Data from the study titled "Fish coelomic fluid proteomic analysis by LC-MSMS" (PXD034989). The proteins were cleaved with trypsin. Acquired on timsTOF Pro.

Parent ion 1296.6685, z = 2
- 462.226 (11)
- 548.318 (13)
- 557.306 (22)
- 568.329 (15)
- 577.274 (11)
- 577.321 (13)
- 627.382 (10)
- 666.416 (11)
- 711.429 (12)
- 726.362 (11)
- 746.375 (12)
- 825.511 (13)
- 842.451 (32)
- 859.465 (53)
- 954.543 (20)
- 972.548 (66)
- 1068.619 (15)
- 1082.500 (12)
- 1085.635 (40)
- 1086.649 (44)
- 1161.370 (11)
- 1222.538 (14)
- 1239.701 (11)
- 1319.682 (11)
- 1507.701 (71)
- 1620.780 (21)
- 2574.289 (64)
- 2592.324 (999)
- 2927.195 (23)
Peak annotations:
  1082.500 y9
  1507.701 y14
  1620.780 y15 +L
  462.226 b4
  746.375 b7 +ING
  859.465 b8 +L
  972.548 b9 +L
  1085.635 b10 +L
  1239.701 b12 +PG
  557.306 b5-H2O
  842.451 b8-NH3
  954.543 b9-H2O
  1068.619 b10-NH3
  2592.324 prec
ID: IFNSINGLLLPGGDVDLETSQFSR (prob. 90%)
Formula: C115H182N30O38; Calculated mass: 2591.3231 Da; Mass error: -0.3 ppm; Observed mass: 2591.322 Da; Order not shown by the fragments: I1-S4, I5-G7, P11-G12, G13-V15, D16-R24